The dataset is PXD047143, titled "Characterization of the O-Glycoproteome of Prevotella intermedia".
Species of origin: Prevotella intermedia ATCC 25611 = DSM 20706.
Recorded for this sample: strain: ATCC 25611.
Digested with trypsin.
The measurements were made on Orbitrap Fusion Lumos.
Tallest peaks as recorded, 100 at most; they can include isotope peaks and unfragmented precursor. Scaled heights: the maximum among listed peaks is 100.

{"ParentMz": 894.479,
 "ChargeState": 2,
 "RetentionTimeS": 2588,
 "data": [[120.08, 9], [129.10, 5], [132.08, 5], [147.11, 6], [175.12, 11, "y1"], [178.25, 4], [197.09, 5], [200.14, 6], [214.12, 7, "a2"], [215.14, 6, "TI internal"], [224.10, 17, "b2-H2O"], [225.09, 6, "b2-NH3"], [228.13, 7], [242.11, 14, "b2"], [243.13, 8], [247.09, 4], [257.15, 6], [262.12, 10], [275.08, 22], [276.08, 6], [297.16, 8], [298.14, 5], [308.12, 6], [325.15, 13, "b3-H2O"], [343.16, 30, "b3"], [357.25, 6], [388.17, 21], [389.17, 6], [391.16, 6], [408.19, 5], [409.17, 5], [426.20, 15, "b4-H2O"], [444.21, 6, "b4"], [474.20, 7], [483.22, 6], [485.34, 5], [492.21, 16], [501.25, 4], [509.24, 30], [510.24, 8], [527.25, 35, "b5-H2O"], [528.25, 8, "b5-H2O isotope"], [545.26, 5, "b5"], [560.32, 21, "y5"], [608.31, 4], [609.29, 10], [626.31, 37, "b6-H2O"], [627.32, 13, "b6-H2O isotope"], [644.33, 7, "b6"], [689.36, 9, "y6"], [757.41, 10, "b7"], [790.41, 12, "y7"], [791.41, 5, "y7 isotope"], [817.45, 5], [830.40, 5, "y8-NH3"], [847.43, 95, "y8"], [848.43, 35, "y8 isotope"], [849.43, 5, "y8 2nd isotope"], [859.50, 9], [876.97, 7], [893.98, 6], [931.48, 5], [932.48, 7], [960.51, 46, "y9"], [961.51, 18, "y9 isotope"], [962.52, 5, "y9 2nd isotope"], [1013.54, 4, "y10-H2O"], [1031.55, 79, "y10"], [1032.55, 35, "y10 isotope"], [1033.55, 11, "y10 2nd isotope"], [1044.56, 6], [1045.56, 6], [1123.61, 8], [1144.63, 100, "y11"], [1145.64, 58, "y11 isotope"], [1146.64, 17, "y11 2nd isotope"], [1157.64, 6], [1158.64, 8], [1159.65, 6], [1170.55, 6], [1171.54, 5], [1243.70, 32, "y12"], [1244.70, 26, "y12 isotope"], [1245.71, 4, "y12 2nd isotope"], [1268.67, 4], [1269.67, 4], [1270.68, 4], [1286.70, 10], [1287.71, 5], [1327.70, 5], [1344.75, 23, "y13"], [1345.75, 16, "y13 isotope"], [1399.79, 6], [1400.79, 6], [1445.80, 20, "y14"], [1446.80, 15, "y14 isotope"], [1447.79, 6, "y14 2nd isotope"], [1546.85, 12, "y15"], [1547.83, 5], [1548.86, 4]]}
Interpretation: (+42.01)-QATTTVIALGTEGNTIR
Reliability: 90%
Calculated mass: 1786.9425 Da
Matched intensity: 70%
Backbone bonds with an ion: 12 of 16
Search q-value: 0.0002
Measured neutral mass: 1786.943 Da